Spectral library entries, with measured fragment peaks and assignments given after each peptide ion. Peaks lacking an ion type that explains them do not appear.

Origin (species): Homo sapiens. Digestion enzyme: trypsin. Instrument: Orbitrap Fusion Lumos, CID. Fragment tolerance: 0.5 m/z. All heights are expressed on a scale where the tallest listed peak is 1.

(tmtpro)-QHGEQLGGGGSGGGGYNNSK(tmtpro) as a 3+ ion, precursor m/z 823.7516
852.55 = 1.000 (b16++), 1157.65 = 0.972 (y9+), 766.38 = 0.966 (y4+), 538.33 = 0.775 (y2+), 966.60 = 0.673 (b18++), 997.50 = 0.671 (b6+),
909.33 = 0.644 (b17++), 652.35 = 0.615 (y3+), 442.83 = 0.597 (b5++), 742.48 = 0.585 (b14++), 714.00 = 0.564 (b13++), 770.80 = 0.551 (b15++),
1010.11 = 0.505 (b19++), 756.45 = 0.460 (b4+), 451.35 = 0.450 (y1+), 570.39 = 0.442 (b2+), 884.43 = 0.403 (b5+), 613.42 = 0.398 (b10++),
1158.58 = 0.371 (y9+ isotope), 736.86 = 0.368 (y14++), 1043.49 = 0.357 (y7+), 584.92 = 0.356 (b9++), 1054.53 = 0.344 (b7+), 647.95 = 0.343 (b11-H2O++),
499.32 = 0.336 (b6++), 656.99 = 0.333 (b11++), 685.41 = 0.332 (b12++), 950.56 = 0.321 (y18++), 793.37 = 0.306 (y15++), 676.49 = 0.306 (b12-H2O++),
767.41 = 0.304 (y4+ isotope), 986.44 = 0.298 (y6+), 1100.56 = 0.292 (y8+), 708.36 = 0.285 (y13++), 1111.58 = 0.284 (b8+), 433.36 = 0.276 (b1+ or y1-H2O+)
Chance of being right: 0.99